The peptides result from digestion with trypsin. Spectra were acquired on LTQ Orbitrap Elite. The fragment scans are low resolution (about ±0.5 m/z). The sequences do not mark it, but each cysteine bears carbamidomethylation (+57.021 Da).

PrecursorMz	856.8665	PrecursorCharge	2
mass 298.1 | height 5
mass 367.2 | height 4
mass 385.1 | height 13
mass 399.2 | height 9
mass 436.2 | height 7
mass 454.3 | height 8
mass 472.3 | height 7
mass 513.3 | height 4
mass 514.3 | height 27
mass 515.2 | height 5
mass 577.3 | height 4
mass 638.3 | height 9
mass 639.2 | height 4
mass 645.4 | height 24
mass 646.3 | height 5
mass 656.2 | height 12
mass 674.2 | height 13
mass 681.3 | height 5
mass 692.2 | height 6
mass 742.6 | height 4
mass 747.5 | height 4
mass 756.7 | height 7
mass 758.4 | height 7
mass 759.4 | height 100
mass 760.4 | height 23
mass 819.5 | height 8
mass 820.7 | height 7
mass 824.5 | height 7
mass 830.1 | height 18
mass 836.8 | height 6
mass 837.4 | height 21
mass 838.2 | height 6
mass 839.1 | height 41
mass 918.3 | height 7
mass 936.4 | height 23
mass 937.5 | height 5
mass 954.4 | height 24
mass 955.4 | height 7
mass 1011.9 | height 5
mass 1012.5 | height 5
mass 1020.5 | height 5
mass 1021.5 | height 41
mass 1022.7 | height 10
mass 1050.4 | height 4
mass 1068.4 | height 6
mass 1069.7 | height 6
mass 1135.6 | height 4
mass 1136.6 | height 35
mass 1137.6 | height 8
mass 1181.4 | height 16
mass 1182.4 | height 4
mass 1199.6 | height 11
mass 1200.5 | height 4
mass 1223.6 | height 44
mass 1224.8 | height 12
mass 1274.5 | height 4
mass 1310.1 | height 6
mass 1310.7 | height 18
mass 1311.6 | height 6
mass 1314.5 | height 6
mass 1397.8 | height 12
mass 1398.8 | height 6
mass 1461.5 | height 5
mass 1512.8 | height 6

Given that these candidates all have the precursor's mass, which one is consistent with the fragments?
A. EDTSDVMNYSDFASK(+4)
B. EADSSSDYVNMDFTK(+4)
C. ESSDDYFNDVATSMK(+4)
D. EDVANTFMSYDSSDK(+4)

B fits best. The b and y ion matches total 0 for A, 19 for B, 0 for C and 1 for D.

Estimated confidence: very strong, 99%
Peaks accounted for:
298.1 → b3-H2O
385.1 → b4-H2O
399.2 → y3
472.3 → b5-H2O
514.3 → y4
515.2 → y4 isotope
577.3 → b6
645.4 → y5
646.3 → y5 isotope
656.2 → y11²⁺
674.2 → b7-H2O
692.2 → b7
759.4 → y6
760.4 → y6 isotope
837.4 → b8-H2O
838.2 → b8-H2O isotope
936.4 → b9-H2O
937.5 → b9-H2O isotope
954.4 → b9
955.4 → b9 isotope
1021.5 → y8
1022.7 → y8 isotope
1050.4 → b10-H2O
1068.4 → b10
1136.6 → y9
1137.6 → y9 isotope
1181.4 → b11-H2O
1199.6 → b11
1200.5 → b11 isotope
1223.6 → y10
1224.8 → y10 isotope
1310.7 → y11
1311.6 → y11 isotope
1314.5 → b12
1397.8 → y12
1398.8 → y12 isotope
1461.5 → b13